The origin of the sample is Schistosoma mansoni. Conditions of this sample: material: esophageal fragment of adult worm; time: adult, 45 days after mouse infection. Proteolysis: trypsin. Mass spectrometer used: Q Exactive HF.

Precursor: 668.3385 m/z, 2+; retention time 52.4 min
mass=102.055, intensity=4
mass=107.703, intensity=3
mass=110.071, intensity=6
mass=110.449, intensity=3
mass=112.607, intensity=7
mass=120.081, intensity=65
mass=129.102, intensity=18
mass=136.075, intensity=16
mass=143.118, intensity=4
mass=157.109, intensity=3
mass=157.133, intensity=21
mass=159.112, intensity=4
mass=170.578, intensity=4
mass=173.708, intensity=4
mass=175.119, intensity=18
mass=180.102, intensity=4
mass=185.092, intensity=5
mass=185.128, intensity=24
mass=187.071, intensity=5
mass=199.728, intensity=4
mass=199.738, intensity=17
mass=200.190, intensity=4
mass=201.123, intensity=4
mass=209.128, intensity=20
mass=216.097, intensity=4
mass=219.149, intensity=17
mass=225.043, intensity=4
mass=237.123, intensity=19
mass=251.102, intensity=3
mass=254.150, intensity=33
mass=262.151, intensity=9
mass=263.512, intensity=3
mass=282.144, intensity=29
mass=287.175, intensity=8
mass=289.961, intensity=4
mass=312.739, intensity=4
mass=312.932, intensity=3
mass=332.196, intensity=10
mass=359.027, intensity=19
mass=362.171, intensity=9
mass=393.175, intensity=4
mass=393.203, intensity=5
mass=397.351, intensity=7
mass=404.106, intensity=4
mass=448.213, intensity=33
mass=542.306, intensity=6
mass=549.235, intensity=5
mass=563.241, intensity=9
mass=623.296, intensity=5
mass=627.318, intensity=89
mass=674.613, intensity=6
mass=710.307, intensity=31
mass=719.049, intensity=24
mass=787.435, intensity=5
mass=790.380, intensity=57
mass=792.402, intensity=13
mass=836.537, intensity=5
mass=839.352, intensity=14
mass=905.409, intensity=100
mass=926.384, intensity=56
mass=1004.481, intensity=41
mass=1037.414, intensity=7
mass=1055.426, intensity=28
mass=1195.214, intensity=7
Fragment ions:
mz,ion
175.119,y1
627.318,y7
790.380,y8
905.409,y9
1004.481,y10
185.128,b2
332.196,b3
157.109,y1-H2O
157.133,a2
362.171,internal FVD
120.081,immonium F
136.075,immonium Y
Candidates, best first:
1) ALFVDYPGSGGPR | firm
Error: +0.4 ppm
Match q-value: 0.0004
Precursor neutral mass: 1334.662 Da